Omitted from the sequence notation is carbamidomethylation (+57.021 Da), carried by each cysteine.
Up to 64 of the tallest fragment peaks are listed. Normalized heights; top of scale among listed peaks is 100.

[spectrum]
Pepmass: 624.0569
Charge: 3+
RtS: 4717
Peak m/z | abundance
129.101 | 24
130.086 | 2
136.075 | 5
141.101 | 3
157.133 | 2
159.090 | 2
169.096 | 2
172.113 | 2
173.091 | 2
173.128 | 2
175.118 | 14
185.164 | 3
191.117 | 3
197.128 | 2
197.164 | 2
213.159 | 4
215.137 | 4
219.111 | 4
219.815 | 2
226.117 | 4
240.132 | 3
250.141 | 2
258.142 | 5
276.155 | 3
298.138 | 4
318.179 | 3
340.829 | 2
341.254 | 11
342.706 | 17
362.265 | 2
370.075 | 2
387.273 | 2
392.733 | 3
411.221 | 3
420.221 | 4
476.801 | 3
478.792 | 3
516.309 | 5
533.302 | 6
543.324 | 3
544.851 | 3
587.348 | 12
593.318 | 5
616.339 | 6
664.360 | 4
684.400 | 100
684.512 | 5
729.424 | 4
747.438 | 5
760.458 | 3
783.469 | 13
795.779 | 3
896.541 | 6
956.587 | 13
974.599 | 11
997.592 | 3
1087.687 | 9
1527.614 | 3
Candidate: KVIPGPPALTLVPAELVR [0.99]
Chemical formula: C88H152N22O22; Calculated monoisotopic mass: 1869.1452 Da; Precursor error: +2.0 ppm; Protein: Macrophage colony-stimulating factor 1 receptor (CSF1R, P07333); Taxon: Homo sapiens; Observed mass: 1869.149 Da; Residues the ladder does not order: K1-I3, P4-A8, L16-V17
Annotated peaks: 175.118: y1 | 387.273: y3 | 516.309: y4 | 587.348: y5 | 684.400: y6 | 342.706: y6²⁺ | 783.469: y7 | 896.541: y8 | 997.592: y9 | 341.254: b3 | 760.458: b8 | 974.599: b10 | 1087.687: b11 | 250.141: y4-NH3²⁺ | 956.587: b10-H2O | 478.792: b10-H2O²⁺ | 141.101: internal PA-CO | 169.096: internal PA | 185.164: internal VI-CO | 197.128: internal VP | 213.159: internal VI | 215.137: internal LT | 298.138: internal PAE | 411.221: internal PAEL | 420.221: internal PGPPA | 533.302: internal PGPPAL

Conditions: The biological source of the sample is Homo sapiens. The sample: material: urine; method: MStern blot, Q Exactive, 75 min gradient, DDA. Fragmentation = HCD.